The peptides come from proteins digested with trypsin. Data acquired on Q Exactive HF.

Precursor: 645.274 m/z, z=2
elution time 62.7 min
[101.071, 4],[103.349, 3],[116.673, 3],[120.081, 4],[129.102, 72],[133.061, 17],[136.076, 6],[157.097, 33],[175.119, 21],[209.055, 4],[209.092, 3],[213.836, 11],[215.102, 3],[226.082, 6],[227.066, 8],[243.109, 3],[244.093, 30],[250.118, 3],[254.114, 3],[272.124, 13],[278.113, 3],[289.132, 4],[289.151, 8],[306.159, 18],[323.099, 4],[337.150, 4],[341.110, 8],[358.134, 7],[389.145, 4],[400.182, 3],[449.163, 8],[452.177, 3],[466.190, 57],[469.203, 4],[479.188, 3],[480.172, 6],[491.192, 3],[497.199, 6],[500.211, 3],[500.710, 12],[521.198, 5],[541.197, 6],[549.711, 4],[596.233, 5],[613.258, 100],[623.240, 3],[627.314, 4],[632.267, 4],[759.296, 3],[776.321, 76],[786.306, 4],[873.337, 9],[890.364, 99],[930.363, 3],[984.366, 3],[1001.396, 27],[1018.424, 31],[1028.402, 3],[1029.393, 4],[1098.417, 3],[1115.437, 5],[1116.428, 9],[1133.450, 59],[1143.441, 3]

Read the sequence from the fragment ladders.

Since the precursor at m/z 645.274 has charge 2+, its neutral mass is 1288.533 Da.

y series, reading in from the C-terminus, initial value water plus a proton (19.018):
y1 175.119: +156.101 = R
y2 306.159: +131.040 = M
y3 466.190: +160.031 = C(+57.02)
y4 613.258: +147.068 = F
y5 776.321: +163.063 = Y
y6 890.364: +114.043 = N
y7 1018.424: +128.060 = Q
y8 1133.450: +115.026 = tentatively D
MH+ minus the last y ion: 156.09 = a gap (could be R, or G + V, in either order)

b series, read from the N-terminus, starting from a proton (1.007):
b? 157.097: +156.090 = a gap (could be R, or G + V, in either order)
b? 272.124: +115.027 = tentatively D
b? 400.182: +128.058 = Q
b? 1115.437: +715.255 = a gap of unknown composition
The gap from the last b ion to the whole peptide (MH+, less water) is 156.09, which corresponds to R

Sequence with mass gaps: <gap 156.090><gap 115.027>QNYFC[Carbamidomethyl]MR.

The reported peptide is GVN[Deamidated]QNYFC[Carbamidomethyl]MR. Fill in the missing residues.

Gap 156.090 -> GV (156.090)
Gap 115.027 -> N[Deamidated] (115.027)
Calculated mass 1288.533 Da; observed 1288.533 Da.

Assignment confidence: very strong
Assigned peaks: 175.119: y1, 306.159: y2, 466.190: y3, 613.258: y4, 776.321: y5, 890.364: y6, 1018.424: y7, 1133.450: y8, 157.097: b2, 272.124: b3, 400.182: b4, 1115.437: b9, 289.132: y2-NH3, 449.163: y3-NH3, 596.233: y4-NH3, 759.296: y5-NH3, 873.337: y6-NH3, 1001.396: y7-NH3, 1116.428: y8-NH3, 254.114: b3-H2O, 497.199: b5-NH3, 129.102: a2, 215.102: internal VN[Deamidated], 243.109: internal QN, 244.093: internal N[Deamidated]Q, 250.118: internal NY-CO, 278.113: internal NY, 358.134: internal N[Deamidated]QN, 521.198: internal N[Deamidated]QNY, 101.071: imm. Q, 120.081: imm. F, 136.076: imm. Y